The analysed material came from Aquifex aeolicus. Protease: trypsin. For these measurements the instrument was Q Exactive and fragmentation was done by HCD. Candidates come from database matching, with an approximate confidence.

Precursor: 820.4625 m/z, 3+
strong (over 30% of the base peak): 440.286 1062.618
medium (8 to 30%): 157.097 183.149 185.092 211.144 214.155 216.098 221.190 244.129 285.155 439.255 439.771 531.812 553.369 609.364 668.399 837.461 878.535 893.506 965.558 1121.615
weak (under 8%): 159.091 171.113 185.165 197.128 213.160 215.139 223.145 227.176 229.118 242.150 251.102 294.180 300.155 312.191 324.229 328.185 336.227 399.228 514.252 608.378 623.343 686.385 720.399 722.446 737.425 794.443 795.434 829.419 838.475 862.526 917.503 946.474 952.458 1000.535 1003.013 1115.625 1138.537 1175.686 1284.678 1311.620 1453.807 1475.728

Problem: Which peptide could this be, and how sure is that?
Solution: GVQPLLDAVIDYLPSPIDLPPVK
Confidence: 0.99

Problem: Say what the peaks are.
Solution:
440.286 y4
553.369 y5
668.399 y6
878.535 y8
439.771 y8^2
965.558 y9
1062.618 y10
531.812 y10^2
1175.686 y11
1453.807 y13
157.097 b2
285.155 b3
608.378 b6
794.443 b8
893.506 b9
1121.615 b11
1284.678 b12
917.503 y17-H2O^2
171.113 int AV
183.149 int PL-CO
185.092 int PS
185.165 int VI-CO
197.128 int PV
211.144 int PL
213.160 int VI
227.176 int LL
229.118 int LD
294.180 int PPV
300.155 int LDA
324.229 int PLL
328.185 int VID
439.255 int PLLD
609.364 int PLLDAV
623.343 int PSPIDL

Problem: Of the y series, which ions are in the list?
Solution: y4, y5, y6, y8, y9, y10, y11 and y13.

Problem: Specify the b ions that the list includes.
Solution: b2, b3, b6, b8, b9, b11 and b12.